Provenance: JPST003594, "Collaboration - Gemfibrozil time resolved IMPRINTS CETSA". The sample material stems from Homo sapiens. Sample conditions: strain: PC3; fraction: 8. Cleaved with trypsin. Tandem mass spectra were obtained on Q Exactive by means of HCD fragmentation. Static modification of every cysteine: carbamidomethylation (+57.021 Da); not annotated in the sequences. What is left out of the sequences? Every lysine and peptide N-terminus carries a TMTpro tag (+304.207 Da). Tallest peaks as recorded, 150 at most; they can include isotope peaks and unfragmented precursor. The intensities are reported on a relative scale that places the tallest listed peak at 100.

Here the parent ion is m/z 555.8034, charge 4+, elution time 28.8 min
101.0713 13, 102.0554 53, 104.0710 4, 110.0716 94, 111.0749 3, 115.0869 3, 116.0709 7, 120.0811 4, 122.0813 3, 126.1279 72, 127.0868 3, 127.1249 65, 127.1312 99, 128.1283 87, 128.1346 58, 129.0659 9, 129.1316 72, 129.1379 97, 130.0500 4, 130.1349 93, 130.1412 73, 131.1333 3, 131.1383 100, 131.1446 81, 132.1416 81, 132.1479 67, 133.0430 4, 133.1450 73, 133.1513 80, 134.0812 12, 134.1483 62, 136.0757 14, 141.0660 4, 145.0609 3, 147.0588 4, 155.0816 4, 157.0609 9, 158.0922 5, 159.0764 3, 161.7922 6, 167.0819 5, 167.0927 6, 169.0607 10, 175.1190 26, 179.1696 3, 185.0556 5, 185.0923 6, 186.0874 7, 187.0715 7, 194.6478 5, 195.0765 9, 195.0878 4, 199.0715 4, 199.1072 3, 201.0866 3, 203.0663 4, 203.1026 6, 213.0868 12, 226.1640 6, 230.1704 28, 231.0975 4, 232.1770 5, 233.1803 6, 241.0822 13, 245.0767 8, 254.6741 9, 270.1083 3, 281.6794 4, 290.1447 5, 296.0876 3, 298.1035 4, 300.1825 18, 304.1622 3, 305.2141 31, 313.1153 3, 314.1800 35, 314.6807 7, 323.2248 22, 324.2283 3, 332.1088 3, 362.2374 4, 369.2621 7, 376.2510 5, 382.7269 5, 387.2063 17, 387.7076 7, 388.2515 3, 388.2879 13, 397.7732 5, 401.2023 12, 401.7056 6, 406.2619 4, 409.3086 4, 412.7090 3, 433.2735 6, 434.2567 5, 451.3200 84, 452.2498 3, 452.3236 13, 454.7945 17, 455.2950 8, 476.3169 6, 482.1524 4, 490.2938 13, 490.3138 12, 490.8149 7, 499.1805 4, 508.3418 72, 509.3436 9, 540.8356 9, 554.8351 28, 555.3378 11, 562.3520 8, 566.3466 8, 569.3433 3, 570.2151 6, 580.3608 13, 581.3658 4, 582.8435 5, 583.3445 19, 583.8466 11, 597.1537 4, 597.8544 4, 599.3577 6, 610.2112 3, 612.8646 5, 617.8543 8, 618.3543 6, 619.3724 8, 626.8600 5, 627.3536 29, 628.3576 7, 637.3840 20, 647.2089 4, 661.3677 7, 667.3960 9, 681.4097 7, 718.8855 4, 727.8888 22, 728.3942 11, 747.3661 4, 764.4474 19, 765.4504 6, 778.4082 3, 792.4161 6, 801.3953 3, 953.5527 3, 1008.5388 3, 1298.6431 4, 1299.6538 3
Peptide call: KGNAEGSSDEEGK
P(correct): 0.99
Modifications: only the fixed ones; Molecular formula: C74[13C]21H157N19[15N]6O34; Calculated mass: 2219.1851 Da; Mass error: -0.3 ppm; Share of listed intensity explained: 67%; Cleavages seen: 10 of 12; Protein match: Hepatoma-derived growth factor (HDGF, P51858)
Fragment matches:
451.32 → y1
226.16 → y1^2
508.34 → y2
254.67 → y2^2
637.38 → y3
369.26 → b1^2
397.77 → b2^2
454.79 → b3^2
490.31 → b4^2
583.34 → b6^2
626.86 → b7^2
727.89 → b9^2
792.42 → b10^2
619.37 → y3-H2O
617.85 → b7-H2O^2
661.37 → b8-H2O^2
718.89 → b9-H2O^2
332.11 → internal-SDE
102.06 → immonium E
305.21 → tag ion
126.13 → reporter
127.12 → reporter
127.13 → reporter
128.13 → reporter
128.13 → reporter
129.13 → reporter
129.14 → reporter
130.13 → reporter
130.14 → reporter
131.13 → reporter
131.14 → reporter
131.14 → reporter
132.14 → reporter
132.15 → reporter
133.15 → reporter
133.15 → reporter
134.15 → reporter
452.32 → y1 isotope
455.30 → b3^2 isotope
490.81 → b4^2 isotope
509.34 → y2 isotope
583.85 → b6^2 isotope
618.35 → b7-H2O^2 isotope
728.39 → b9^2 isotope